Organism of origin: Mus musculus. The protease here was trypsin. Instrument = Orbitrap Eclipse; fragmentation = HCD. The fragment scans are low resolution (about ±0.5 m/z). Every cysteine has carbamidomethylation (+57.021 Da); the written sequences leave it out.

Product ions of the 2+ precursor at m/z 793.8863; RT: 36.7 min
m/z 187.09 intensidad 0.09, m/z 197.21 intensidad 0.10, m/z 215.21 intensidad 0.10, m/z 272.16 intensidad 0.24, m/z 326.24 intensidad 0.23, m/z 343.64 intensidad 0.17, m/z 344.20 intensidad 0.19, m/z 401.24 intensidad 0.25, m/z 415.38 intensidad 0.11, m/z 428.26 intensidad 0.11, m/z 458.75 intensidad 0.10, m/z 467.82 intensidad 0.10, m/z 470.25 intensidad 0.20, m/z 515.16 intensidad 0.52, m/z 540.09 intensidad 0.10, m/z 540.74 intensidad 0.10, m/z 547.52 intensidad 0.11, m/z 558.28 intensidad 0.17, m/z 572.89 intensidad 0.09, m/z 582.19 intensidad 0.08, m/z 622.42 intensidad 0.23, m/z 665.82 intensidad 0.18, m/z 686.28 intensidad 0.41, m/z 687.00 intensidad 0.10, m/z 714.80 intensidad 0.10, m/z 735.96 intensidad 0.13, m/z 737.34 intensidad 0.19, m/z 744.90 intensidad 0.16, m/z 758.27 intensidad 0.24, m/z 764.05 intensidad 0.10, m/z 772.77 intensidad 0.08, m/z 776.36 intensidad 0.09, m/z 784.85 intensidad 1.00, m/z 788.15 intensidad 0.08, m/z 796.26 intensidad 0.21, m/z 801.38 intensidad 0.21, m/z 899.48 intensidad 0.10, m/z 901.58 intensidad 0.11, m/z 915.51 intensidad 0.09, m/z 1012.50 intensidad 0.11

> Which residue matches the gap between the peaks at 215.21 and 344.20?
The spacing comes out at 128.99. That corresponds to glutamate (E), residue mass 129.04.

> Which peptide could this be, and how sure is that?
1. LTEVDIDDEERPR - 0.99

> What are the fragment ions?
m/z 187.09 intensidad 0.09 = a2, m/z 197.21 intensidad 0.10 = b2-H2O, m/z 215.21 intensidad 0.10 = b2, m/z 272.16 intensidad 0.24 = y2, m/z 326.24 intensidad 0.23 = b3-H2O, m/z 343.64 intensidad 0.17 = none, m/z 344.20 intensidad 0.19 = b3, m/z 401.24 intensidad 0.25 = y6^2+, m/z 415.38 intensidad 0.11 = none, m/z 428.26 intensidad 0.11 = y3, m/z 458.75 intensidad 0.10 = y7^2+, m/z 467.82 intensidad 0.10 = none, m/z 470.25 intensidad 0.20 = none, m/z 515.16 intensidad 0.52 = y8^2+, m/z 540.09 intensidad 0.10 = none, m/z 540.74 intensidad 0.10 = none, m/z 547.52 intensidad 0.11 = none, m/z 558.28 intensidad 0.17 = b5, m/z 572.89 intensidad 0.09 = y9^2+, m/z 582.19 intensidad 0.08 = none, m/z 622.42 intensidad 0.23 = y10^2+, m/z 665.82 intensidad 0.18 = none, m/z 686.28 intensidad 0.41 = y5, m/z 687.00 intensidad 0.10 = y11^2+, m/z 714.80 intensidad 0.10 = none, m/z 735.96 intensidad 0.13 = none, m/z 737.34 intensidad 0.19 = y12^2+, m/z 744.90 intensidad 0.16 = none, m/z 758.27 intensidad 0.24 = none, m/z 764.05 intensidad 0.10 = none, m/z 772.77 intensidad 0.08 = none, m/z 776.36 intensidad 0.09 = none, m/z 784.85 intensidad 1.00 = prec-H2O^2+, m/z 788.15 intensidad 0.08 = none, m/z 796.26 intensidad 0.21 = none, m/z 801.38 intensidad 0.21 = y6, m/z 899.48 intensidad 0.10 = none, m/z 901.58 intensidad 0.11 = none, m/z 915.51 intensidad 0.09 = none, m/z 1012.50 intensidad 0.11 = y8-NH3 or b9-H2O

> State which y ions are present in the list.
y2, y3, y5, y6, y7, y8, y9, y10, y11 and y12.

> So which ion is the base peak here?
The signal at m/z 784.85 is annotated prec-H2O^2+: the whole peptide after loss of water.

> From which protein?
Spliceosome-associated protein CWC27 homolog (Cwc27, Q3TKY6), residues 144 to 156.